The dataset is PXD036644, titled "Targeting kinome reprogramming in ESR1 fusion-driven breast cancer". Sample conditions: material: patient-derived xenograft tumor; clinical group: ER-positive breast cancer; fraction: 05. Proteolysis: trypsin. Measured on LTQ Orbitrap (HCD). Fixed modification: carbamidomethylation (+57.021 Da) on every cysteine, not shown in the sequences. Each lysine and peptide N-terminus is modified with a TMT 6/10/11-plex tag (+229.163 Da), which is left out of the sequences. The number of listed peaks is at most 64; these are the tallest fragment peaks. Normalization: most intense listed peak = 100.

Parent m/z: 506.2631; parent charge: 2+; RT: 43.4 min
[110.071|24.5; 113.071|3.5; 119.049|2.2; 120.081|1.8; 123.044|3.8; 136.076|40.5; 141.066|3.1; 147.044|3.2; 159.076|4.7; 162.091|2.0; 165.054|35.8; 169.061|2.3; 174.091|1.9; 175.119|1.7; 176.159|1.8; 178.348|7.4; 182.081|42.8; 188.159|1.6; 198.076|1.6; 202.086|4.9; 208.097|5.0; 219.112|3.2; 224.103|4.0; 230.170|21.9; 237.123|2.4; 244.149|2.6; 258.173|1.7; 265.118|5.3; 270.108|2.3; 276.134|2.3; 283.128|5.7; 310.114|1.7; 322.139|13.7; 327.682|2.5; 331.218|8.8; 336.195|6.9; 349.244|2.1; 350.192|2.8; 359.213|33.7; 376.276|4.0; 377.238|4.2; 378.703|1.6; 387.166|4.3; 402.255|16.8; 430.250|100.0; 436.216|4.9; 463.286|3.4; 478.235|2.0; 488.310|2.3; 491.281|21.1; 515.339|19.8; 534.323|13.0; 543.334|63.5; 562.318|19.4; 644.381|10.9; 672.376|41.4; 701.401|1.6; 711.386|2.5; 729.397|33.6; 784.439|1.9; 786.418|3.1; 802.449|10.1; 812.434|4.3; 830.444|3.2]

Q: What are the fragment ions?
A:
182.081 → y1
283.128 → y2
359.213 → b1
430.250 → b2
543.334 → b3
672.376 → b4
729.397 → b5
830.444 → b6
265.118 → y2-H2O
322.139 → y3-H2O
711.386 → b5-H2O
812.434 → b6-H2O
331.218 → a1
402.255 → a2
515.339 → a3
644.381 → a4
701.401 → a5
802.449 → a6
141.066 → internal-GT-H2O
159.076 → internal-GT
136.076 → immonium Y
230.170 → whole tag

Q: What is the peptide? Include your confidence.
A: EAIEGTY (99%)

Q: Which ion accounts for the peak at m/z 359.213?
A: The ion b1 gives the peak at m/z 359.213; it corresponds to the first residue (E), charge 1+.

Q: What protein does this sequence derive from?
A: Small ribosomal subunit protein uS17 (RPS11, P62280, Homo sapiens), residues 49 to 55; it is shared, with other genes numbering 2.